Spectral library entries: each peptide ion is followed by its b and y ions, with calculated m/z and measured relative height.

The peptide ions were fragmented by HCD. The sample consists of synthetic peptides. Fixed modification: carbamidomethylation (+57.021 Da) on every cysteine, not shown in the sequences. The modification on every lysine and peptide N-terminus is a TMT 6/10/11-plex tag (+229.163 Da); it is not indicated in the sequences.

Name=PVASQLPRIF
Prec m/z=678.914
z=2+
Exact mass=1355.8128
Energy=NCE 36
m/z,rel_int,annotation
166.086,12,y1
279.170,6,y2
426.291,29,b2
497.328,28,b3
532.324,36,y4
539.832,90,b8++
584.361,20,b4
596.374,16,b9++
645.408,13,y5
712.419,99,b5
773.467,9,y6
825.503,100,b6
860.499,33,y7
922.556,7,b7
931.536,49,y8
1030.604,31,y9
//

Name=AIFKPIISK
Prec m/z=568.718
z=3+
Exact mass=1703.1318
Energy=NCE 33
m/z,rel_int,annotation
301.207,19,b1
376.276,23,y1
414.291,15,b2
459.812,100,b4++
463.308,31,y2
508.339,4,b5++
561.360,11,b3
564.881,39,b6++
572.397,16,y6++
576.392,37,y3
621.423,31,b7++
645.931,23,y7++
664.939,10,b8++
689.476,9,y4
702.473,22,y8++
786.529,51,y5
//

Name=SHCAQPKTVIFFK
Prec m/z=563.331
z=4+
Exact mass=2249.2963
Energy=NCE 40
m/z,rel_int,annotation
227.634,17,b2++
307.650,79,b3++
317.202,20,b1
343.168,47,b4++
376.276,100,y1
407.197,42,b5++
423.238,13,b7+++
454.261,80,b2
456.920,5,b8+++
523.344,84,y2
614.292,19,b3
634.353,9,b7++
645.374,2,y12+++
670.413,81,y3
670.939,3,y7++
684.877,9,b8++
685.329,35,b4
719.465,47,y8++
734.411,12,b9++
783.497,40,y4
813.388,18,b5
882.565,5,y5
967.558,10,y12++
983.613,6,y6
1267.698,2,b7
//

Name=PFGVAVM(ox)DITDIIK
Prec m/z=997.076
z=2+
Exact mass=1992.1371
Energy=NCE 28
m/z,rel_int,annotation
376.276,100,y1
474.291,22,b2
489.360,32,y2
531.313,16,b3
630.381,38,b4
701.418,26,b5
717.471,9,y4
800.487,20,b6
818.518,9,y5
931.603,22,y6
947.522,8,b7
1046.630,5,y7
1062.549,8,b8
1175.633,2,b9
1193.665,5,y8
//

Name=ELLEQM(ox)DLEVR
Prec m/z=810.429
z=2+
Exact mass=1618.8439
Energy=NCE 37
m/z,rel_int,annotation
175.119,61,y1
274.187,100,y2
359.213,78,b1
403.230,6,y3
472.297,64,b2
516.314,98,y4
585.381,53,b3
631.341,13,y5
714.424,66,b4
906.435,2,y7
989.518,2,b6
1104.544,9,b7
1217.629,1,b8
1261.646,2,y10
1346.671,2,b9
//

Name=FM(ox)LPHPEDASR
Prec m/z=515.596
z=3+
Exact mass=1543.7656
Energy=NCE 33
m/z,rel_int,annotation
175.119,8,y1
333.188,18,y3
337.659,48,y6++
377.239,4,b1
406.188,2,y7++
436.239,15,b5++
448.215,13,y4
454.715,5,y8++
511.257,1,y9++
524.274,18,b2
549.286,2,b7++
577.258,13,y5
606.800,7,b8++
637.358,36,b3
642.318,3,b9++
674.310,100,y6
685.834,2,b10++
734.411,2,b4
811.369,6,y7
871.470,7,b5
908.422,6,y8
//

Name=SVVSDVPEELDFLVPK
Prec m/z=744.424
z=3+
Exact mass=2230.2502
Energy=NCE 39
m/z,rel_int,annotation
237.168,2,y2++
317.202,2,b1
376.276,17,y1
416.271,4,b2
473.328,100,y2
515.339,6,b3
572.397,15,y3
602.371,2,b4
685.481,4,y4
717.398,52,b5
815.451,1,y12++
816.466,64,b6
832.549,2,y5
947.576,1,y6
1042.562,4,b8
1171.604,5,b9
1399.715,4,b11
//

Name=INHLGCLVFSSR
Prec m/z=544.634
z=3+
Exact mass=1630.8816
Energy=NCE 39
m/z,rel_int,annotation
175.119,17,y1
262.151,4,y2
297.682,63,b3++
343.254,14,b1
349.183,10,y3
354.224,13,b4++
382.734,24,b5++
457.297,100,b2
462.750,25,b6++
496.251,35,y4
519.292,6,b7++
568.826,2,b8++
594.356,62,b3
595.320,31,y5
707.440,3,b4
708.404,14,y6
764.462,3,b5
868.435,11,y7
925.456,43,y8
1038.540,6,y9
//

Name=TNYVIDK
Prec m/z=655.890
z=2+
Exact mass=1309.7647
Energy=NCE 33
m/z,rel_int,annotation
331.218,24,b1
376.276,100,y1
445.261,16,b2
491.303,22,y2
604.387,29,y3
608.324,26,b3
703.455,20,y4
707.393,32,b4
820.477,13,b5
866.518,10,y5
935.504,41,b6
980.561,12,y6
//

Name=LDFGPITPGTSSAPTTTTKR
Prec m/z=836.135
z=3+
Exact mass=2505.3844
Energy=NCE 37
m/z,rel_int,annotation
175.119,17,y1
343.254,24,b1
367.740,2,y4++
418.264,2,y5++
458.281,88,b2
517.314,48,y7++
532.377,2,y2
552.832,14,y8++
596.348,7,y9++
605.350,26,b3
633.424,3,y3
639.864,9,y10++
662.371,100,b4
690.388,7,y11++
718.899,3,y12++
734.472,3,y4
759.424,12,b5
767.425,60,y13++
817.949,14,y14++
872.508,38,b6
874.491,3,y15++
923.018,7,y16++
936.568,5,y6
951.528,5,y17++
973.556,45,b7
1025.062,5,y18++
1033.620,43,y7
1082.576,2,y19++
1104.657,7,y8
1127.630,2,b9
1166.644,2,b19++
1191.689,7,y9
1278.721,7,y10
1379.769,2,y11
1436.791,3,y12
1473.779,2,b13
1533.843,12,y13
//

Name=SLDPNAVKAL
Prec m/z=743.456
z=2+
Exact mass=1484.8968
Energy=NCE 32
m/z,rel_int,annotation
317.202,10,b1
430.286,8,b2
545.313,100,b3
560.397,11,y3
642.390,22,b8++
659.465,4,y4
677.908,16,b9++
730.502,4,y5
756.409,3,b5
827.446,3,b6
844.545,1,y6
926.514,5,b7
941.598,49,y7
1056.625,4,y8
1169.709,2,y9
//

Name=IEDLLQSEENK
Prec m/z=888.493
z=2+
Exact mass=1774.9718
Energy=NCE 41
m/z,rel_int,annotation
343.254,22,b1
376.276,17,y1
472.297,18,b2
490.319,19,y2
587.324,100,b3
619.361,12,y3
700.408,33,b4
748.404,6,y4
813.492,20,b5
835.436,15,y5
941.551,10,b6
963.494,7,y6
1028.583,3,b7
1076.578,6,y7
1157.625,3,b8
1189.663,5,y8
1286.668,2,b9
1304.690,1,y9
1400.711,1,b10
1433.732,2,y10
//